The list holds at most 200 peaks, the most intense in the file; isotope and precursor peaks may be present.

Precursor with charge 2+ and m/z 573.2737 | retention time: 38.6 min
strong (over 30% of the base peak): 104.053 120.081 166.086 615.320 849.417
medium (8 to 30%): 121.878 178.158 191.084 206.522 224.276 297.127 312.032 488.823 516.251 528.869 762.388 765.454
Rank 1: RTGSNVFSMF (confidence 99%)
PTMs: none | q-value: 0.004 | Termini: one end was not made by the enzyme | Order not fixed by the main ion series: R1-N5
Fragment ions: [(166.086, "y1"), (297.127, "y2"), (516.251, "b5"), (615.320, "b6"), (762.388, "b7"), (849.417, "b8"), (104.053, "Imm-M"), (120.081, "Imm-F")]

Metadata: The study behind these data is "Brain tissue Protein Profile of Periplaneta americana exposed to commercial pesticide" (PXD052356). In terms of species, the sample is from Periplaneta americana. Recorded for this sample: material: brain tissue; treatment: commercial pesticide (Laxman Rekha). Digested with trypsin. Acquisition details: instrument Q Exactive, fragmentation HCD.